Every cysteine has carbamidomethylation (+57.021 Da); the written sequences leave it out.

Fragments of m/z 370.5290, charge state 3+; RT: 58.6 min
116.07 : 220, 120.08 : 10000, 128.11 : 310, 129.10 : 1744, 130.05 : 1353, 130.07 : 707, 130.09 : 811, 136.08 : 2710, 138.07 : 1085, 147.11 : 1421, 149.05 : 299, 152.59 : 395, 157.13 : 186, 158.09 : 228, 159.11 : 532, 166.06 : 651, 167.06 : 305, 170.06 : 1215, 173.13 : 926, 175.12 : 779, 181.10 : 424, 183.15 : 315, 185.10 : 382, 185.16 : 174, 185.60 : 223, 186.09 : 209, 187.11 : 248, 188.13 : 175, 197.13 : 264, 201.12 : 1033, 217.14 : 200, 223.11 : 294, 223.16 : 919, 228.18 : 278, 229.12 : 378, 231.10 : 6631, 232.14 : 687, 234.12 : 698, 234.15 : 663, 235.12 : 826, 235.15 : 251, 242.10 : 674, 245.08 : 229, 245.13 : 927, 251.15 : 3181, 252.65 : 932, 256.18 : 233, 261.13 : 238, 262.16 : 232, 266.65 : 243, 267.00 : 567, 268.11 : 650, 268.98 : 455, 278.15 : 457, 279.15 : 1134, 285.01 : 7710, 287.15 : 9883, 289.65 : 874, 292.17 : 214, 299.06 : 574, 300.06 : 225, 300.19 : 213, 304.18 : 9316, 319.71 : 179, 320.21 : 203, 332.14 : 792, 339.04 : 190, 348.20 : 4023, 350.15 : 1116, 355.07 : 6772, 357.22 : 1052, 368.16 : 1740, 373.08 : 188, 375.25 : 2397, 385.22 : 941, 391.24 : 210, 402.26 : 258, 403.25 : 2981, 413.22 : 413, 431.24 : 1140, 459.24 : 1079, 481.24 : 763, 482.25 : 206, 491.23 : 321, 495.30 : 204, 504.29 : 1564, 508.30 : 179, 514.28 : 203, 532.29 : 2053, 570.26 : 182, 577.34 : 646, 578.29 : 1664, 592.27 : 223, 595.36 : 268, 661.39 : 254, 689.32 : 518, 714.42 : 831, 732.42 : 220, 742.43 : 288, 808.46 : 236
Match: FRVEPLHPD
Confidence: 99%
Modifications: none; Molecular formula: C51H76N14O14; Theoretical neutral mass: 1108.5665 Da; Matched intensity: 56%; Backbone bonds with an ion: 6 of 8; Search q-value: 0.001; Measured neutral mass: 1108.565 Da; Order taken from the database: F1-R2, P8-D9
Peak identities:
mz,ion
120.08,F immonium
152.59,b(2)²⁺
201.12,internal VE-CO
223.16,internal LH-CO
228.18,internal RV-CO
229.12,internal VE
231.10,y(2)
235.12,internal HP
251.15,internal LH
256.18,internal RV
266.65,b(4)²⁺
287.15,b(2)-NH3
289.65,y(5)²⁺
304.18,b(2)
348.20,internal PLH
350.15,y(3)-H2O
368.16,y(3)
375.25,a(3)
385.22,internal RVE
403.25,b(3)
431.24,b(7)-H2O²⁺
481.24,y(4)
504.29,a(4)
514.28,b(4)-H2O
532.29,b(4)
578.29,y(5)
689.32,y(6)-H2O
742.43,b(6)

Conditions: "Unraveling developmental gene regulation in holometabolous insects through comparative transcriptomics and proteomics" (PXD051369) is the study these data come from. Material from Bombyx mori was analysed. enzyme=trypsin. Instrument: Orbitrap Exploris 480; fragmentation: HCD.